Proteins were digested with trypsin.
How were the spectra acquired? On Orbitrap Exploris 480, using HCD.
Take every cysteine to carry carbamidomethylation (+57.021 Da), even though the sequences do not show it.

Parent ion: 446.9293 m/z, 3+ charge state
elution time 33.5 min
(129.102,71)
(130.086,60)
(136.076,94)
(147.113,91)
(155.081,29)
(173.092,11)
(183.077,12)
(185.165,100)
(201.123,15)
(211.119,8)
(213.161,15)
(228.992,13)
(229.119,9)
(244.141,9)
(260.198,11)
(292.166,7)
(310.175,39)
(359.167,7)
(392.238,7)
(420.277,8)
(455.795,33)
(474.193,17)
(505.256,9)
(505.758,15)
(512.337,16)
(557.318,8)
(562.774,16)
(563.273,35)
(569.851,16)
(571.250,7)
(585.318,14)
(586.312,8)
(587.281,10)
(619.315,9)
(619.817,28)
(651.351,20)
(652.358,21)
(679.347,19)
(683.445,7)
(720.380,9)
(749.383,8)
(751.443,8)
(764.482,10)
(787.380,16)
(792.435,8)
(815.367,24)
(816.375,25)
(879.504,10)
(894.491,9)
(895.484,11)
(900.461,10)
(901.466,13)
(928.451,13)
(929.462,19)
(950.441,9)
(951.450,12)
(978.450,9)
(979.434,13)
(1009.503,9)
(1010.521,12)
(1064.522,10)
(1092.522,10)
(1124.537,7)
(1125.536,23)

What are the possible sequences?
EADLARPVVQIK
Confidence in the match: 99%

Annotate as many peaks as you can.
129.102 is y1-H2O, 130.086 is y1-NH3, 147.113 is y1, 173.092 is a2, 183.077 is b2-H2O, 260.198 is y2, 420.277 is y7++, 455.795 is y8++, 512.337 is y9++, 569.851 is y10++, 683.445 is y6